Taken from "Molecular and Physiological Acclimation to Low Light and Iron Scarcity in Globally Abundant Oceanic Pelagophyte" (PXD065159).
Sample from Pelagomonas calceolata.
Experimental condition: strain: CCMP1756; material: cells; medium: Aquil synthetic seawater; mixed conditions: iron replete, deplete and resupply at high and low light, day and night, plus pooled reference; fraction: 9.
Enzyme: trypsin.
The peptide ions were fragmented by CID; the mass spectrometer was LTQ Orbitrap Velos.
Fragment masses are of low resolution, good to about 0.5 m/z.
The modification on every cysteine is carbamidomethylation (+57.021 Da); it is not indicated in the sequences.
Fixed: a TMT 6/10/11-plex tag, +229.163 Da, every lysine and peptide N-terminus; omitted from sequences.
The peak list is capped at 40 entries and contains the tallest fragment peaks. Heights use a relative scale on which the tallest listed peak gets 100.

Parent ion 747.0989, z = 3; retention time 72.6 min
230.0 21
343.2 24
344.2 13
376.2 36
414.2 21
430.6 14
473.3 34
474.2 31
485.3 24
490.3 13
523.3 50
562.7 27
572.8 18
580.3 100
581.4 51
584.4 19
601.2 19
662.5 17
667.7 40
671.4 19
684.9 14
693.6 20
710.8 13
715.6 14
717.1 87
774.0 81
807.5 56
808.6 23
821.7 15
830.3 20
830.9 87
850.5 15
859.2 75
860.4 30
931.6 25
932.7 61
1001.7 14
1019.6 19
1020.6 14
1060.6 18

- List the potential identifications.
  VIAAYLAETGDVGGLGFK
Probability: 0.99
Competing matches: none

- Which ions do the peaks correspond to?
  y1+: 376.2
y2+: 523.3
y3+: 580.3
y6+: 807.5
b4+: 584.4
b7+: 931.6
b8+: 1060.6
b11++: 667.7
b12++: 717.1
b14++: 774.0
b15++: 830.9
b16++: 859.2
b17++: 932.7
b15-H2O++: 821.7
a3+: 485.3
y6+ iso1: 808.6

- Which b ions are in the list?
  b4, b7, b8, b11, b12, b14, b15, b16 and b17.

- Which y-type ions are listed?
  y1, y2, y3 and y6.

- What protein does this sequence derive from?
  Nicotinamide phosphoribosyltransferase (PCAL00307_LOCUS7378, A0A7S3ZRY2), residues 155 to 172 (other genes whose proteins hold it: 3).

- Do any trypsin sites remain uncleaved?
  Missed sites: 0.